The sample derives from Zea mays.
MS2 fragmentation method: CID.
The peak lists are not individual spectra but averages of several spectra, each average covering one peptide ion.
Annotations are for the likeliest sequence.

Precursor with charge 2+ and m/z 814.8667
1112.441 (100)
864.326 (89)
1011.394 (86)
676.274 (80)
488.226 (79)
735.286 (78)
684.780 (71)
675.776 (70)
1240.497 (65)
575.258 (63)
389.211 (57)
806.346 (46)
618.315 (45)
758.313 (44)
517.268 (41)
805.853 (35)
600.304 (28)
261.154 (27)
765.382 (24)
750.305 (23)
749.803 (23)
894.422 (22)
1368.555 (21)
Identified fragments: 261.15 b2, 389.21 b3, 488.23 y4, 517.27 b4, 575.26 y5, 600.30 b5-H2O, 618.32 b5, 675.78 y11-H2O++, 676.27 y11-NH3++, 684.78 y11++, 735.29 y6, 749.80 y12-NH3++, 750.31 y12-NH3++ isotope, 758.31 y12++, 765.38 b6, 805.85 prec-H2O++, 806.35 prec-NH3++, 864.33 y7, 894.42 b7, 1011.39 y8, 1112.44 y9, 1240.50 y10, 1368.56 y11
Assignment: IFQQTFEC(+57.02)SPDEK, probability 0.99
Modifications: carbamidomethylation on C8; Elemental formula: C71H105N17O25S; Calculated mass: 1627.7188 Da; Share of listed intensity explained: 100%; Residues whose order the peaks leave open: P10-K13